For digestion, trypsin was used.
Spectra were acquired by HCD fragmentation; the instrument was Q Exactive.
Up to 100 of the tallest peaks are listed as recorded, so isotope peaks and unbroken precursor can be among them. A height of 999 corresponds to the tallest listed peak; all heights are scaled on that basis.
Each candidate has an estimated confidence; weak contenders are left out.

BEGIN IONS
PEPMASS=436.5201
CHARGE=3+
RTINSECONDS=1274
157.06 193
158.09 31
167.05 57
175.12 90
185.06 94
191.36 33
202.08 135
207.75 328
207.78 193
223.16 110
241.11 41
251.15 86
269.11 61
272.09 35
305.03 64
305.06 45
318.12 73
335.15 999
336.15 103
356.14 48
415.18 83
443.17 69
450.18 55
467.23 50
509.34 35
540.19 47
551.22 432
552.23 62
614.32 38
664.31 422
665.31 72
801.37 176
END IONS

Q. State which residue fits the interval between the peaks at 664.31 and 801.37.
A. Subtraction gives 137.06, which matches the residue mass of histidine (H) (137.06).

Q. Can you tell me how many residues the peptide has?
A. 11 residues.

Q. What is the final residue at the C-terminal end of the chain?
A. Residue: arginine (R).

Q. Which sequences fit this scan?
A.
1. SNSSMHITDC[+57.0215]R (prob. 0.99)

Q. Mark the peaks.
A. 335.15 y2 | 551.22 y4 | 664.31 y5 | 801.37 y6 | 202.08 b2 | 223.16 int. HI-28 | 336.15 y2 isotope | 185.06 b2-17 | 175.12 y1 | 251.15 int. HI | 318.12 y2-17 | 665.31 y5 isotope | 443.17 int. SSMH | 552.23 y4 isotope | 269.11 int. MH | 450.18 y3 | 467.23 int. HITD | 356.14 int. SMH | 241.11 int. MH-28 | 272.09 b3-17 | 158.09 y1-17

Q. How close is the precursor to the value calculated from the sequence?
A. Error -0.7 ppm vs. calculated m/z 436.5204.

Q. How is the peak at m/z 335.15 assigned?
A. Assignment for m/z 335.15: y2, i.e. the last 2 residues (CR), charge 1+.

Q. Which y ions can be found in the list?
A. y1, y2, y3, y4, y5 and y6.